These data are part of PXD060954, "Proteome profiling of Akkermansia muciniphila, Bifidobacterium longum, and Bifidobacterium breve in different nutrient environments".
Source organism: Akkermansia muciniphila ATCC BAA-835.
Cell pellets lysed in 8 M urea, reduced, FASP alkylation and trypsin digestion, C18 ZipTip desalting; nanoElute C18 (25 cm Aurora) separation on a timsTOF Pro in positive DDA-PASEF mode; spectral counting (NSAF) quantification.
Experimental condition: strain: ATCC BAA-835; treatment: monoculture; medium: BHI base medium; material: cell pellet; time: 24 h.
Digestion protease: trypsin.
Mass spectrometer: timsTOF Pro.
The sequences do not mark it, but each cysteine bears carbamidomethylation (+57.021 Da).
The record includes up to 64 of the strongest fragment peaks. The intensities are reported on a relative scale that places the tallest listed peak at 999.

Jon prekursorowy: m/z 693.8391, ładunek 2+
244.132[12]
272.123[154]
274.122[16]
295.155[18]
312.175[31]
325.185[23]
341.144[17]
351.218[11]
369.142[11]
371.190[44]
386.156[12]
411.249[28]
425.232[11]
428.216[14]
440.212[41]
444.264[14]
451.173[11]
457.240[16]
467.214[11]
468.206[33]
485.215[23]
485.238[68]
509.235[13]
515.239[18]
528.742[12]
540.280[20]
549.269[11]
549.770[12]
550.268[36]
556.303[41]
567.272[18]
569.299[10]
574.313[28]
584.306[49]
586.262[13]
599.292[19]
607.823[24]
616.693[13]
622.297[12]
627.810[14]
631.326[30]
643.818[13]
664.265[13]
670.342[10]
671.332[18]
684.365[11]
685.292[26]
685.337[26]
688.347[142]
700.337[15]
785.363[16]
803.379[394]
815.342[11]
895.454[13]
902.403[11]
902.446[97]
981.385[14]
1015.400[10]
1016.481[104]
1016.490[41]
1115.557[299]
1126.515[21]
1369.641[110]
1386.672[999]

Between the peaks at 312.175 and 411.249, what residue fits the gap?
Between the peaks lies a gap of 99.074, matching valine (V), for which the residue mass is 99.068.

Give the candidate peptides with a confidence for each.
DGVVNVDGGYVHR
P(correct): 99%

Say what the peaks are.
1386.672  precursor
803.379  y7
1115.557  y10
272.123  b3
688.347  y6
902.446  y8
485.238  b5
584.306  b6
371.190  b4
1016.490  y9
556.303  y4-H2O
468.206  b5-NH3
312.175  y2
631.326  y5
411.249  y3
574.313  y4
685.337  precursor-NH3 2+
607.823  y11 2+
599.292  y11-NH3 2+
567.272  b6-NH3
295.155  y2-NH3
671.332  y6-NH3
457.240  a5
785.363  y7-H2O
627.810  y12-NH3 2+
428.216  internal VNVD
244.132  a3
549.770  y10-NH3 2+
549.269  y10-H2O 2+

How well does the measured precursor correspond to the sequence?
Expected m/z 693.8417; deviation -3.7 ppm.

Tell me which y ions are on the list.
y2, y3, y4, y5, y6, y7, y8, y9, y10 and y11.

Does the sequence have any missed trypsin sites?
None.

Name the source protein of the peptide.
D,D-heptose 1,7-bisphosphate phosphatase (Amuc_0413, B2UND9), residues 11 to 23.